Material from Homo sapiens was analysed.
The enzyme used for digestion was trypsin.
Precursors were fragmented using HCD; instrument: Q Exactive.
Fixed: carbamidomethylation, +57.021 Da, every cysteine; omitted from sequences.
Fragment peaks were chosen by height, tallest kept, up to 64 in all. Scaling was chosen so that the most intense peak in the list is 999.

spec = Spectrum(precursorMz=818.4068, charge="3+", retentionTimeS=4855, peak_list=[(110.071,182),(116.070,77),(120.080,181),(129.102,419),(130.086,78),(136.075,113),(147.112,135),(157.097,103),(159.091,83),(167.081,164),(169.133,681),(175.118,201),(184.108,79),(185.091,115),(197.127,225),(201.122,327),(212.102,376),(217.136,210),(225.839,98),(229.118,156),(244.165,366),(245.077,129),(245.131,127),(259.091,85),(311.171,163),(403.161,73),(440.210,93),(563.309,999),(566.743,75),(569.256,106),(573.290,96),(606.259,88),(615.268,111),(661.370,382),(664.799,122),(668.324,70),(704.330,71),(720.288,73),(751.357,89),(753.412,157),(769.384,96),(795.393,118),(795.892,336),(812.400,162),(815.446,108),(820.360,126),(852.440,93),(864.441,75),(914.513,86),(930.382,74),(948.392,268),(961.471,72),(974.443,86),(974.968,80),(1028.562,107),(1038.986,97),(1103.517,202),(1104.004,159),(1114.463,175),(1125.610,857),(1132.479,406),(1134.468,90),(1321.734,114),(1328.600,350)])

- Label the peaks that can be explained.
  147.112 = y1+ | 244.165 = y2+ | 815.446 = y7+ | 914.513 = y8+ | 1028.562 = y9+ | 1125.610 = y10+ | 563.309 = y10++ | 1321.734 = y12+ | 661.370 = y12++ | 753.412 = y14++ | 229.118 = b2+ | 573.290 = b5+ | 704.330 = b6+ | 948.392 = b8+ | 1132.479 = b10+ | 566.743 = b10++ | 615.268 = b11++ | 1328.600 = b12+ | 664.799 = b12++ | 129.102 = y1-H2O+ | 130.086 = y1-NH3+ | 930.382 = b8-H2O+ | 1114.463 = b10-H2O+ | 606.259 = b11-H2O++ | 201.122 = a2+ | 812.400 = precursor-H2O+++ | 157.097 = internal PS-CO | 167.081 = internal PS-H2O | 169.133 = internal PV-CO | 184.108 = internal PN-CO | 185.091 = internal PS | 197.127 = internal PV | 212.102 = internal PN | 245.077 = internal DE | 259.091 = internal EE | 311.171 = internal VPN | 440.210 = internal PNVE | 569.256 = internal PNVEE | 668.324 = internal PNVEEV

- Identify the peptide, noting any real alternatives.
  DLTKDMDEPSPVPNVEEVTLPK - 99%

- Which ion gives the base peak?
  Ion: y10++. m/z: 563.309. Corresponds to the last 10 residues (PNVEEVTLPK), charge 2+.

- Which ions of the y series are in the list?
  y1, y2, y7, y8, y9, y10, y12 and y14.

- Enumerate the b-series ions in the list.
  b2, b5, b6, b8, b10, b11 and b12.